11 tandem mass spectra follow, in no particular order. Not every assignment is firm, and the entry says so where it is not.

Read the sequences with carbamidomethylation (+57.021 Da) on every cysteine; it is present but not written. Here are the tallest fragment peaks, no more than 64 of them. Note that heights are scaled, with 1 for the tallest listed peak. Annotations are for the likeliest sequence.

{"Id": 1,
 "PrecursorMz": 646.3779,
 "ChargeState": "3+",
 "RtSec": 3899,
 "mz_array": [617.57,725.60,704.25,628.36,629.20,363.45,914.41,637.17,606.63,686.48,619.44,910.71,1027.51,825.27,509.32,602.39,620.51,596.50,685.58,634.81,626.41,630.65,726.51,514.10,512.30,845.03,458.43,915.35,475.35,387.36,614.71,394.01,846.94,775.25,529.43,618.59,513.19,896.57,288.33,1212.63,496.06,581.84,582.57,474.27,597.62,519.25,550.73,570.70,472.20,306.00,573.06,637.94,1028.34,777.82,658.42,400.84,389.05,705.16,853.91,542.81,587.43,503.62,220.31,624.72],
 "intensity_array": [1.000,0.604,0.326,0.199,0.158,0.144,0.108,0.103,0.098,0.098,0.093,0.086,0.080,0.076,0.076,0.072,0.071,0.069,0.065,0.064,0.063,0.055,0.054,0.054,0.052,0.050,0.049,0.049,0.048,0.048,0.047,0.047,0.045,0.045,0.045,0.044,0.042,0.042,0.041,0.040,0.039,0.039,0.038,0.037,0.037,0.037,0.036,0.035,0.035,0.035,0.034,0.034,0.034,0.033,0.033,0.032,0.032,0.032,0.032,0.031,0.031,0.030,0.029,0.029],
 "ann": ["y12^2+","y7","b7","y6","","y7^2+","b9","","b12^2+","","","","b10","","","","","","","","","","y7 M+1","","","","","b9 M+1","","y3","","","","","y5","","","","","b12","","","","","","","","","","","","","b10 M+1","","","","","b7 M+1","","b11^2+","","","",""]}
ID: AGLFN[+0.9840]TVPIIGQPVAAVLR
Certainty: 0.90
Formula: C90H149N23O24 | Calculated mass: 1936.1146 Da | Mass error: -1.4 ppm | Matched intensity: 54% | Cleavages seen: 8 of 18

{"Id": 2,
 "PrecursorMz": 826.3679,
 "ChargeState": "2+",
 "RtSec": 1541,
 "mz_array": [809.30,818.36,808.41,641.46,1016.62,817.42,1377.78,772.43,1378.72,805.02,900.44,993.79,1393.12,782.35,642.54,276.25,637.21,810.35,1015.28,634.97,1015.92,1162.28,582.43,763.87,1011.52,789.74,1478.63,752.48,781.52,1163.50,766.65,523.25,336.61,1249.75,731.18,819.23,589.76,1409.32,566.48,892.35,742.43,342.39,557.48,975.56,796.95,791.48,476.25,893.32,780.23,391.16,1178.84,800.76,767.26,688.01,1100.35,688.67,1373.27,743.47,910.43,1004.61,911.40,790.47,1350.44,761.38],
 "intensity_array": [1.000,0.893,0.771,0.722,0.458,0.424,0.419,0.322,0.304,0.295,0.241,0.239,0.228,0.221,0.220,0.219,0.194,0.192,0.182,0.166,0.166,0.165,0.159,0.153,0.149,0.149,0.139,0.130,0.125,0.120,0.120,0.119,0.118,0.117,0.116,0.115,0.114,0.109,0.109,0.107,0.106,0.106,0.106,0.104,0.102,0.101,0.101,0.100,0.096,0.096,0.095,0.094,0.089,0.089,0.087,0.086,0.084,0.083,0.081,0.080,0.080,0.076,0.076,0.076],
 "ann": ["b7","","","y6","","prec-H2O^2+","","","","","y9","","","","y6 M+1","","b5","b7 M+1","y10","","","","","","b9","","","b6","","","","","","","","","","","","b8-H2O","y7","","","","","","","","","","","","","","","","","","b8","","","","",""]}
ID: VCTEFN[+0.9840]GTTPGNEPK
Certainty: 0.99
Formula: C69H106N18O27S | Calculated mass: 1650.7196 Da | Mass error: +1.0 ppm | Matched intensity: 30% | Cleavages seen: 5 of 14 | Protein match: Pectate lyase (BN1708_002179, A0A0G4KPA4)

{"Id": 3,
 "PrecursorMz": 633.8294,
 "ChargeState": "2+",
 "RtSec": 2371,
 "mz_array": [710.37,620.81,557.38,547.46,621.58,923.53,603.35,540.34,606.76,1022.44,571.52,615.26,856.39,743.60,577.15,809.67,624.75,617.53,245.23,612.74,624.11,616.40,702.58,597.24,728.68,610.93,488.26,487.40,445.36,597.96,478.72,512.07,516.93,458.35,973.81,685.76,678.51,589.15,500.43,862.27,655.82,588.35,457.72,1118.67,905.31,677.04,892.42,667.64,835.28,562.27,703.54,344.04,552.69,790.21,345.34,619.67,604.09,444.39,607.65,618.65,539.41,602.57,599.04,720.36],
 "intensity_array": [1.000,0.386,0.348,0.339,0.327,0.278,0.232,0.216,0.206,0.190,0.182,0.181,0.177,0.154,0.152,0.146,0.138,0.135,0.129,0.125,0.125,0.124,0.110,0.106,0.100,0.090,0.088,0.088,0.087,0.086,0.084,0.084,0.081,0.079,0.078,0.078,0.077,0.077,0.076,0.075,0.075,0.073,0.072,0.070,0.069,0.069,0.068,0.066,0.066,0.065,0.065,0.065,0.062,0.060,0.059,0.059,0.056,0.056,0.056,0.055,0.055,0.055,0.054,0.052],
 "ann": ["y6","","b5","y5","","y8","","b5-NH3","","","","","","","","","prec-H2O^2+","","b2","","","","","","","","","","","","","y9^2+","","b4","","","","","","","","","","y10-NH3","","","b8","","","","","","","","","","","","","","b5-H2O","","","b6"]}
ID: MLVNVYN[+0.9840]GSLR
Certainty: 0.98
Formula: C55H91N15O17S | Calculated mass: 1265.6438 Da | Mass error: +0.3 ppm | Matched intensity: 34% | Cleavages seen: 6 of 10

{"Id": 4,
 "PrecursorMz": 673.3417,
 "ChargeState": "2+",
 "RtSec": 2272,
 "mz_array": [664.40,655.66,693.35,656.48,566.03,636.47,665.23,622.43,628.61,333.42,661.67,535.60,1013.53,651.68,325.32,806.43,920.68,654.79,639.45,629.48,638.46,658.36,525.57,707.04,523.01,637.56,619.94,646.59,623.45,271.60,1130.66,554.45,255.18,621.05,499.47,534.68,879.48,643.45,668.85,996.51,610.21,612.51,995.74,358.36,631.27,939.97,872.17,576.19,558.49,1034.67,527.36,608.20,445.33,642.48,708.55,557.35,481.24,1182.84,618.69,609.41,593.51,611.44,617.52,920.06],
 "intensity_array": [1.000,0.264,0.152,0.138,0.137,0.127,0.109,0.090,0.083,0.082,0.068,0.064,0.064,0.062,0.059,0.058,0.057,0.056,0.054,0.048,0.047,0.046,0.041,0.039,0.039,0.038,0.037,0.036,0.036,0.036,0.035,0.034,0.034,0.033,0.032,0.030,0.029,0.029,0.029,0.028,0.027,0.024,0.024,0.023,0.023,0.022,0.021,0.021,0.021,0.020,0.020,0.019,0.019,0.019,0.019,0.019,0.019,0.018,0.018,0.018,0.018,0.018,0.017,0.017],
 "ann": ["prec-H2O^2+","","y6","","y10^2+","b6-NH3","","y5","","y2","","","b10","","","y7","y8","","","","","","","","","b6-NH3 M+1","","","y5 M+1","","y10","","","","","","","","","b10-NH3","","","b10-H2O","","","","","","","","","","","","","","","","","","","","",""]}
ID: QSPINLASSDWK
Certainty: 0.99
Formula: C59H92N16O20 | Calculated mass: 1344.6674 Da | Mass error: +1.1 ppm | Matched intensity: 49% | Cleavages seen: 6 of 11 | Peptide ends: one end was not made by the enzyme

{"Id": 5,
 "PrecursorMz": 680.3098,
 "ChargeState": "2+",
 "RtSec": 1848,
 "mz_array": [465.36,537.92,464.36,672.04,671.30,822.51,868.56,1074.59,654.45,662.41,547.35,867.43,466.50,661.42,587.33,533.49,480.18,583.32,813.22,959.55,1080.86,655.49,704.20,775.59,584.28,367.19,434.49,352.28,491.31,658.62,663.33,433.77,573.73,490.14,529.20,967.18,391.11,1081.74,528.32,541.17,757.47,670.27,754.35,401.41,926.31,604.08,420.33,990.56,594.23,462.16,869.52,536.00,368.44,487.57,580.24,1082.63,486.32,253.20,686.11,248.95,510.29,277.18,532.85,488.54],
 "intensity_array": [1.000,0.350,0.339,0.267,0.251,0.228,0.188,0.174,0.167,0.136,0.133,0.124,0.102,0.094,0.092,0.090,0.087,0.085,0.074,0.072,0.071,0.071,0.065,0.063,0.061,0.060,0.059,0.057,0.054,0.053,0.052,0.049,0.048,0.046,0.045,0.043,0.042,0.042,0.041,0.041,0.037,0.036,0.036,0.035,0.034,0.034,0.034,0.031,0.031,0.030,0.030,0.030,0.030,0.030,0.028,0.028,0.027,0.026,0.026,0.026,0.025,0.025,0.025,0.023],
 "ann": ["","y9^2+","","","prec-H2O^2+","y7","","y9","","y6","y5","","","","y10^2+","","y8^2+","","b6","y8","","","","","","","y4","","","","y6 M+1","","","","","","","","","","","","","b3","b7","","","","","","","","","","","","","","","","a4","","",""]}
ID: WVDHCDLSATR
Certainty: 0.99
Formula: C57H86N18O19S | Calculated mass: 1358.6037 Da | Mass error: +1.0 ppm | Matched intensity: 31% | Cleavages seen: 7 of 10 | Peptide ends: one end was not made by the enzyme

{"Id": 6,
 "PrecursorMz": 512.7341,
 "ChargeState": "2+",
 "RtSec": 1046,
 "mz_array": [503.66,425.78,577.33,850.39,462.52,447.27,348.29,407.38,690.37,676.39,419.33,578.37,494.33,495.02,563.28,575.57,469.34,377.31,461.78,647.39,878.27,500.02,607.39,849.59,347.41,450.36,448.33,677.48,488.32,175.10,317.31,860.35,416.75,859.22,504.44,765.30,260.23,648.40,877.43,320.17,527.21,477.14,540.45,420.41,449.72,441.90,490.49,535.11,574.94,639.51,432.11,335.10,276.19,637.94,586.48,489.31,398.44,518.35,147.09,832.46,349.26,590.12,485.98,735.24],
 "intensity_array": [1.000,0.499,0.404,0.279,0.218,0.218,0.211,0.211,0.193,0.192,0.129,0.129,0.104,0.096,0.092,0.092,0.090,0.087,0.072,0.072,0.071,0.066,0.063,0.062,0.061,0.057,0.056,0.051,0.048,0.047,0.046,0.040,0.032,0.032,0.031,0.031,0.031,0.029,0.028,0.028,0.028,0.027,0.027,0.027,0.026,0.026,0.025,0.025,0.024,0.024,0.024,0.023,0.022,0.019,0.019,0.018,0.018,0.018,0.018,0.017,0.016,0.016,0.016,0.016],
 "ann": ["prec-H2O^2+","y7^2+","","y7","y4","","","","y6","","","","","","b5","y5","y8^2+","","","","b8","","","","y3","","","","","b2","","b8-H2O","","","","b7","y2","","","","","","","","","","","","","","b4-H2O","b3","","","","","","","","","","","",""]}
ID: SSCDIN[+0.9840]SIK
Certainty: 0.90
Formula: C40H69N11O18S | Calculated mass: 1023.4543 Da | Mass error: -0.6 ppm | Matched intensity: 48% | Cleavages seen: 8 of 8

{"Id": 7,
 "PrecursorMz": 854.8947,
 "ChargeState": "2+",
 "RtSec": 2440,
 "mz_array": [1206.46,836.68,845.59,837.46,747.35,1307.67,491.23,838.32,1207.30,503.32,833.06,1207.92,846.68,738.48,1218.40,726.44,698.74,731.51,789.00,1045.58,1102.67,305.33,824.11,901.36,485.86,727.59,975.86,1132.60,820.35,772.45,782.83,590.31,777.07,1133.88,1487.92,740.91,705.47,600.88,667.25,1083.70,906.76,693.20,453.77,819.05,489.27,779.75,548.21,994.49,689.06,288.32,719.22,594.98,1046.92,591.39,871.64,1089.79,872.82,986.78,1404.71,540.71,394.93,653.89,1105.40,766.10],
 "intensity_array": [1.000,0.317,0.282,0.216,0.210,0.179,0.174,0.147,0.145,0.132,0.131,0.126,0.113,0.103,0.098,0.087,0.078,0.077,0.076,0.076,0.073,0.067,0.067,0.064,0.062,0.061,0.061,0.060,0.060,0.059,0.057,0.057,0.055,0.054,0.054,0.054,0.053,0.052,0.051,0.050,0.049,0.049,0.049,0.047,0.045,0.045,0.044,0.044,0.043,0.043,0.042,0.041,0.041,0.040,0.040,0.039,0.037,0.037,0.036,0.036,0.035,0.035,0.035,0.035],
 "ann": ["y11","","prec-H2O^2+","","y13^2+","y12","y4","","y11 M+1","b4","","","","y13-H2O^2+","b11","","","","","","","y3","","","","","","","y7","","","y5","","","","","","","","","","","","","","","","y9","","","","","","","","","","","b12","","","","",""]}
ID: TNWTPDSSSE[+14.0157]VWTGK
Certainty: 0.80

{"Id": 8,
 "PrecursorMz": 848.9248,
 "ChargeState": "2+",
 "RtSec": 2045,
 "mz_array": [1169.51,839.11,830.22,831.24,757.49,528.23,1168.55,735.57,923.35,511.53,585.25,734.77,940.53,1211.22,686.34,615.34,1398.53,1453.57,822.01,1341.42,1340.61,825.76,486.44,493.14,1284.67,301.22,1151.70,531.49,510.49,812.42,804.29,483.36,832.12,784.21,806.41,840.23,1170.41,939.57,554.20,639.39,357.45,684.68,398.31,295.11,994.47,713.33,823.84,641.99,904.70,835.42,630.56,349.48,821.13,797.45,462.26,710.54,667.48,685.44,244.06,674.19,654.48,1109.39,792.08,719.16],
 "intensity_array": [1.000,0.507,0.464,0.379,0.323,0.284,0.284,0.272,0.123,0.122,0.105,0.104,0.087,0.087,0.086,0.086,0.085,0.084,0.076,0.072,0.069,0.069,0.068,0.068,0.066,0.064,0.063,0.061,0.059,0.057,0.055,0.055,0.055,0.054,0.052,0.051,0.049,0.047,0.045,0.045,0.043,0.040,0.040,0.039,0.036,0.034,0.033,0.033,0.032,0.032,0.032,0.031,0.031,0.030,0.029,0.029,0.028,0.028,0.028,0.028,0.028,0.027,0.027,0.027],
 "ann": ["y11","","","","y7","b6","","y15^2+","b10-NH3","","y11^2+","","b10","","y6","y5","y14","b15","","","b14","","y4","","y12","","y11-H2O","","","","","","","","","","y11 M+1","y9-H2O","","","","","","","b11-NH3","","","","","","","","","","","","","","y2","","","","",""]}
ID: LNAGGDPN[+0.9840]TVAAEELPK
Certainty: 0.90
Formula: C72H117N19O28 | Calculated mass: 1695.8315 Da | Mass error: +2.1 ppm | Matched intensity: 45% | Cleavages seen: 10 of 16

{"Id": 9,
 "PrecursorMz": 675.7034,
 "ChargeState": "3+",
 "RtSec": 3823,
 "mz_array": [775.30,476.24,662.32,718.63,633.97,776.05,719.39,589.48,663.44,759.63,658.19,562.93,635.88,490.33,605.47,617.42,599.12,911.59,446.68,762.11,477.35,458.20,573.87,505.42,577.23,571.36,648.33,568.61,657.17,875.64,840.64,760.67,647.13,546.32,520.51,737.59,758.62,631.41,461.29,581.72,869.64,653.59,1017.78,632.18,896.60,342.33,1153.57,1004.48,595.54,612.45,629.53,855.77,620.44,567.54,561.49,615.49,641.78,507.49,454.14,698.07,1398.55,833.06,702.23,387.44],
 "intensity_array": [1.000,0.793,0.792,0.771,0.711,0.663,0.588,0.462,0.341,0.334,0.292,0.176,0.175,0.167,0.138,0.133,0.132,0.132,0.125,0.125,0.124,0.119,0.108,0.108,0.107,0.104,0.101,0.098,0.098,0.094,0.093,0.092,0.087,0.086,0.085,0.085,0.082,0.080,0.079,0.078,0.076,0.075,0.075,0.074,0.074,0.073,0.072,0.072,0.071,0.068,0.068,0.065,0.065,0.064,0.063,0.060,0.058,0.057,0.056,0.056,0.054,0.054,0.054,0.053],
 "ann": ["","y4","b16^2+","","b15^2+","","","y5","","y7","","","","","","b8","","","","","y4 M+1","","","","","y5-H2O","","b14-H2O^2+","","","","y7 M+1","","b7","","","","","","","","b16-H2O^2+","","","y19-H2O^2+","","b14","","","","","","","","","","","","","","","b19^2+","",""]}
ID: TGGTSAAAPVVAGIIGLLN[+0.9840]DAR
Certainty: 0.90
Formula: C87H149N25O30 | Calculated mass: 2024.0902 Da | Mass error: -0.9 ppm | Matched intensity: 35% | Cleavages seen: 8 of 21

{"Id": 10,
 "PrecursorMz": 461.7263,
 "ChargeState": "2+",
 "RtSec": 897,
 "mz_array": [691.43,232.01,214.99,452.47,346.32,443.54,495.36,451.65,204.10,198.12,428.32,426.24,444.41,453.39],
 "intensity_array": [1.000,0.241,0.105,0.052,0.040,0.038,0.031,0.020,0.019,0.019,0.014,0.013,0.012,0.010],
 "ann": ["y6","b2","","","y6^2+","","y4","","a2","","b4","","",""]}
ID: ACPVGYQK
Certainty: 0.80

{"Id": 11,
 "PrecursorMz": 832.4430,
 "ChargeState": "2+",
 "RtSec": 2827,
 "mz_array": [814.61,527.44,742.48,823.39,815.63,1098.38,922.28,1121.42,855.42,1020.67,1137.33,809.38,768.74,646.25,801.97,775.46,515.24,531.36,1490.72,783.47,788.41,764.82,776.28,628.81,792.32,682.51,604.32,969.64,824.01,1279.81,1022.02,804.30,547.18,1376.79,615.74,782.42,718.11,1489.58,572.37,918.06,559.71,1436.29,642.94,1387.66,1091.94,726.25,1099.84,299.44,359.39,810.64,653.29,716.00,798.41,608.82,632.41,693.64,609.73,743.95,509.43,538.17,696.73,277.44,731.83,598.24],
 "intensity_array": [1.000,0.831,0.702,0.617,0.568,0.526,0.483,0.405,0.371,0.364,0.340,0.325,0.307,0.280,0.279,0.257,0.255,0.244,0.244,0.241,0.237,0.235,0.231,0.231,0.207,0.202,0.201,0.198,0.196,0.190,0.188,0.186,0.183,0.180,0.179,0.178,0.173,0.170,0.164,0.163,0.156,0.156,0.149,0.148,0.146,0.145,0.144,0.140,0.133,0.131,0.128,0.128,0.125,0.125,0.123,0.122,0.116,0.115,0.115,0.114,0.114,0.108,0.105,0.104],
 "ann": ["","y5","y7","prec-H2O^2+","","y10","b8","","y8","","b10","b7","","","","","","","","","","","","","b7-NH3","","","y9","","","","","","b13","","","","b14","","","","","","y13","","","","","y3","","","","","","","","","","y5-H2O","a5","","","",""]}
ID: YLAAFENINTPAALR
Certainty: 0.99
Formula: C76H118N20O22 | Calculated mass: 1662.8730 Da | Mass error: -0.9 ppm | Matched intensity: 35% | Cleavages seen: 9 of 14 | Peptide ends: one end was not made by the enzyme

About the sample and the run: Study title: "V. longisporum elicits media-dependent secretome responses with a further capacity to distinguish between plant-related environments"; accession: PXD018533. Biological source: Verticillium longisporum. Sample details: strain: Vl43; material: culture supernatant (exoproteome); medium: simulated xylem medium; time: 4 days in test medium after 4 days pre-culture. The digestion used trypsin. The measurements used LTQ Orbitrap Velos as the mass spectrometer and CID for fragmentation. Low-resolution MS/MS; allow 0.5 m/z on fragment masses.